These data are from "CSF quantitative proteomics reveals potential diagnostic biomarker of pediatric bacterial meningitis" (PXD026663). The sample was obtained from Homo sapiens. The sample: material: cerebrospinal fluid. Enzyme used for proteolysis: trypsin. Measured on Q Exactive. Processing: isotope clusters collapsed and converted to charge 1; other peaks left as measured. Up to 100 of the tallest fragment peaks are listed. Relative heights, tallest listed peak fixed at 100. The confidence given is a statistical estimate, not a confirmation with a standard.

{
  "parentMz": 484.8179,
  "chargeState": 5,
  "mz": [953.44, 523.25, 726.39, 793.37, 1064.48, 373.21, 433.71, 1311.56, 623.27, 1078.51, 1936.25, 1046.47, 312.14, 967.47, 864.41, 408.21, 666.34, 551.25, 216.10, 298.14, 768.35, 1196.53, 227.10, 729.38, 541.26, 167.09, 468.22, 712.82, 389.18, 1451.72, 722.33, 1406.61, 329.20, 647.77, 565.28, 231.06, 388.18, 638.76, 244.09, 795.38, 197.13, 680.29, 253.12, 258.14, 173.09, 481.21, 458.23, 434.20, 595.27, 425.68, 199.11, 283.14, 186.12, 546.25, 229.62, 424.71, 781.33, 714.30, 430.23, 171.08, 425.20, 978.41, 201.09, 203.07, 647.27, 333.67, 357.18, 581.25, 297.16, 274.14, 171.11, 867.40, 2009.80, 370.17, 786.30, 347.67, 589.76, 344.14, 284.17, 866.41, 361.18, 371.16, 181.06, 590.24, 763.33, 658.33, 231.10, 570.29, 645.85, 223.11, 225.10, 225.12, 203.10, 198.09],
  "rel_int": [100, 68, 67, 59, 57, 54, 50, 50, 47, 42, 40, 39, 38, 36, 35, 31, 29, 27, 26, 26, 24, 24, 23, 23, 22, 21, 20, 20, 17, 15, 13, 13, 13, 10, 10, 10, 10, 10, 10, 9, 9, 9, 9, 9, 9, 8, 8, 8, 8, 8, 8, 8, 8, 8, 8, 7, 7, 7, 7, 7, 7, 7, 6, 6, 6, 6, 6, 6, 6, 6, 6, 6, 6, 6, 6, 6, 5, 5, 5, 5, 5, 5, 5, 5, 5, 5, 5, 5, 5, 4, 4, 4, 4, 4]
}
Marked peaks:
y8	953.44
a5	523.25
y9-17	1064.48
y7^2+	433.71
y11	1311.56
y5	666.34
b5	551.25
y13-17^2+	768.35
y10	1196.53
y9^2+	541.26
y8-18^2+	468.22
y12^2+	712.82
y6-18^2+	389.18
y11-17^2+	647.77
y4	565.28
b4	388.18
y6	795.38
b6	680.29
b8-18^2+	425.68
y4^2+	283.14
b2	186.12
b10-18^2+	546.25
y7-18^2+	424.71
b7	781.33
int TSQL	430.23
y7-17^2+	425.20
b9-18	978.41
y11-18^2+	647.27
y5^2+	333.67
int QLD	357.18
y4-18^2+	274.14
b4-18	370.17
y10-18^2+	589.76
int LDD	344.14
y2	284.17
y7	866.41
y9^3+	361.18
b4-17	371.16
b7-18	763.33
Proposed peptide: GKDSYETSQLDDQSAETH(+57.02)SHK - tentative, 55%; else GKDSYETSQLDDQSAETHSH(+57.02)K - speculative, 20%
Precursor neutral mass: 2419.053 Da